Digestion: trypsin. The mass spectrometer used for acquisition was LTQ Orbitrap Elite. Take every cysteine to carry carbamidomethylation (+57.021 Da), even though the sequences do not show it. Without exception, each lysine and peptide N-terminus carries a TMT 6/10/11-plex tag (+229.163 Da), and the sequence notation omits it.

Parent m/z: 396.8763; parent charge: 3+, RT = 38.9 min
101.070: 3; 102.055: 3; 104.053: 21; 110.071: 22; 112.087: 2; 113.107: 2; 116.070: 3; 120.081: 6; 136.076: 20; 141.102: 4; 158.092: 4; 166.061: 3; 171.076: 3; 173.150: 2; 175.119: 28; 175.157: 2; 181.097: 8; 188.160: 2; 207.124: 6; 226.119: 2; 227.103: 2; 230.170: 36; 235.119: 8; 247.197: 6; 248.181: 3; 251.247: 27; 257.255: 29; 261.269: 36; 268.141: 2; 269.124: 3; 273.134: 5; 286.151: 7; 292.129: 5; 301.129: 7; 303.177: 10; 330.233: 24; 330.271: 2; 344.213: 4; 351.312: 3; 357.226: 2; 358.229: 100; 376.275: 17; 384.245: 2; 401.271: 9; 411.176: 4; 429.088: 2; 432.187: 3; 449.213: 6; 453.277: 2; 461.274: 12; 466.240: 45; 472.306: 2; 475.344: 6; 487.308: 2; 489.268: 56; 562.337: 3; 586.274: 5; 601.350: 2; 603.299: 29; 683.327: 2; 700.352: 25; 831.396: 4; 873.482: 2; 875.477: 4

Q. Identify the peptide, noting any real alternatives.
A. QMPHYQR
Confidence in the match: 0.99

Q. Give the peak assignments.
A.
101.070 → imm. Q
104.053 → imm. M
110.071 → imm. H
112.087 → imm. R-NH3
136.076 → imm. Y
158.092 → y1-NH3
175.119 → y1
207.124 → internal PH-CO
230.170 → tag ion
235.119 → internal PH
273.134 → internal HY-CO
286.151 → y2-NH3
292.129 → internal YQ
301.129 → internal HY
303.177 → y2
330.233 → a1
358.229 → b1
449.213 → y3-NH3
461.274 → a2
466.240 → y3
489.268 → b2
586.274 → y4-NH3
603.299 → y4
683.327 → y5-NH3
700.352 → y5
831.396 → y6

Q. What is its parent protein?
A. Trichohyalin-plectin-homology domain-containing protein (MGAL_10B032297, A0A8B6CA14), residues 522 to 528.

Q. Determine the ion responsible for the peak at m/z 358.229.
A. The signal at m/z 358.229 corresponds to b1, namely the first residue (Q), charge 1+.